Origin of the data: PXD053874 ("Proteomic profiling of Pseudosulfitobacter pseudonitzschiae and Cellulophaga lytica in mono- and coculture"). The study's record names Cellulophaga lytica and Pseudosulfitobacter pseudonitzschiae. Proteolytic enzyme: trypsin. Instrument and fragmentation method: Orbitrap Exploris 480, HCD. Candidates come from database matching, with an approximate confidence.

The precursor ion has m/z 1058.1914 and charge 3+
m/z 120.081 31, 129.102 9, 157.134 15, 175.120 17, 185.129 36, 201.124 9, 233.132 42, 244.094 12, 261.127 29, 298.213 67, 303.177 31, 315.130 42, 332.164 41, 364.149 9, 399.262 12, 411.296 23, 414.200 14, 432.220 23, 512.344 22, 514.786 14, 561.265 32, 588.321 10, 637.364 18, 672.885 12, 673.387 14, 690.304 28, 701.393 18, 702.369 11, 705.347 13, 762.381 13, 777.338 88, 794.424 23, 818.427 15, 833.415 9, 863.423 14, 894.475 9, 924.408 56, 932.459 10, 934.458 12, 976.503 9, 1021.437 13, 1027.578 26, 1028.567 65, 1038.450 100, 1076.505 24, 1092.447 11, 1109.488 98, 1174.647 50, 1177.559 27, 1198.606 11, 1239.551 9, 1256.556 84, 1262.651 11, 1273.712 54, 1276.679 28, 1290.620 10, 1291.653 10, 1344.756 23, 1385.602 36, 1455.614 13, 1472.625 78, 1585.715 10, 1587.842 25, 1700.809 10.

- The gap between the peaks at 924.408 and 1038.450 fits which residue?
  It works out to 114.042, which fits asparagine (N) (residue mass 114.043).

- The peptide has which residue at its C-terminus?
  Arginine (R)

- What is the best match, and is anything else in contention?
  AIILTGSGDKAFVAGADISEFANFSEEEGAR
ID confidence: 0.99
Runners-up: nothing close

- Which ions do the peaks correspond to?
  120.081 -> imm(F), 157.134 -> a2, 175.120 -> y1, 185.129 -> b2, 201.124 -> internal-IS, 244.094 -> internal-GAD, 298.213 -> b3, 303.177 -> y3, 315.130 -> internal-AGAD, 364.149 -> internal-SEF, 411.296 -> b4, 432.220 -> y4, 512.344 -> b5, 561.265 -> y5, 637.364 -> b13^2, 672.885 -> b14^2, 673.387 -> b14^2 M+1, 690.304 -> y6, 701.393 -> b15^2, 777.338 -> y7, 794.424 -> b17^2, 894.475 -> b19^2, 924.408 -> y8, 1027.578 -> b11, 1038.450 -> y9, 1109.488 -> y10, 1174.647 -> b12, 1198.606 -> b24^2, 1256.556 -> y11, 1273.712 -> b13, 1344.756 -> b14, 1385.602 -> y12, 1455.614 -> y13-NH3, 1472.625 -> y13, 1585.715 -> y14, 1587.842 -> b17
Further peaks fit a co-eluting peptide: M[Oxidation]IALSVDGAASHNEWIKDINEVQNTTVTFPIIADEDKK [z=4] - 261.127 -> b2, 332.164 -> b3, 705.347 -> y6, 818.427 -> y7, 1028.567 -> y9, 1276.679 -> y11